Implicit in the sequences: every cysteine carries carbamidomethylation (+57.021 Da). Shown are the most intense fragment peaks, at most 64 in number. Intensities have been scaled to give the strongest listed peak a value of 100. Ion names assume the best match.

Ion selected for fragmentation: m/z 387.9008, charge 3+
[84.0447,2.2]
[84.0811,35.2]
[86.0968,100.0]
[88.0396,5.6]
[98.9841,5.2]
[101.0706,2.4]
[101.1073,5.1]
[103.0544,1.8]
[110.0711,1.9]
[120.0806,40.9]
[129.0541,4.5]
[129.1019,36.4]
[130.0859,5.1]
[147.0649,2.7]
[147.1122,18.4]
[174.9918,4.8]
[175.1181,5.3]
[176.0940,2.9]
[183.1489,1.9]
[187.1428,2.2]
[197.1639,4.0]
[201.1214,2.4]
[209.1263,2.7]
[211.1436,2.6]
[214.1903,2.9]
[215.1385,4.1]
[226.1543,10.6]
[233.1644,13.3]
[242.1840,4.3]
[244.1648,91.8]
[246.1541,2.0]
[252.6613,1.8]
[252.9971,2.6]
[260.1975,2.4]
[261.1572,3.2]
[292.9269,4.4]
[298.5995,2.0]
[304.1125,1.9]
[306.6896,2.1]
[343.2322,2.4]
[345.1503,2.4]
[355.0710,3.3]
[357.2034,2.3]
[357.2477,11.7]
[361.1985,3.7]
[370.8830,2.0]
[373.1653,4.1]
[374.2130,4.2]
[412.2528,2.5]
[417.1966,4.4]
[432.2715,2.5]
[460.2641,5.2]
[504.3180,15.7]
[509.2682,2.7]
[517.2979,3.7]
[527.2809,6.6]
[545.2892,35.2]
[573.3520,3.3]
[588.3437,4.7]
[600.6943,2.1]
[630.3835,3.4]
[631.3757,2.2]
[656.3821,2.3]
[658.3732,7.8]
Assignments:
- y1 +K, 147.1122
- y2 +P, 244.1648
- y3 +I, 357.2477
- y4 +F, 504.3180
- y4^2, 252.6613
- y9^2, 517.2979
- b2 +KI, 242.1840
- b3 +T, 343.2322
- b5 +SD, 545.2892
- b6 +I, 658.3732
- y1-H2O, 129.1019
- y1-NH3, 130.0859
- y2-H2O, 226.1543
- b4-H2O, 412.2528
- b5-H2O, 527.2809
- a1, 101.1073
- a2, 214.1903
- a6, 630.3835
- int IP-CO, 183.1489
- int IT-CO, 187.1428
- int IP, 211.1436
- int IT, 215.1385
- int IF-CO, 233.1644
- int IF, 261.1572
- int TSD, 304.1125
- int ITSD, 417.1966
- imm K-NH3, 84.0811
- imm L/I, 86.0968
- imm D, 88.0396
- imm F, 120.0806
Ranking:
#1 KITSDIFIPK: 0.99
PTMs: none; Theoretical neutral mass: 1160.6805 Da; Error: +0.1 ppm; Matched intensity: 82%; Cleavages seen: 8 of 9; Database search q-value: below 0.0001

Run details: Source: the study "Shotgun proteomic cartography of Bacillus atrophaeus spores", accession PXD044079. The sample under study is from Bacillus atrophaeus ATCC 9372. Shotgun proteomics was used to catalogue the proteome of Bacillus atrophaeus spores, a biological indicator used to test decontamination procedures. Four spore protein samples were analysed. Recorded for this sample: strain: ATCC 9372; material: spores; extract: SDS-PAGE single band, trypsin digest. The digest was prepared with trypsin. Note that the instrument was Q Exactive HF.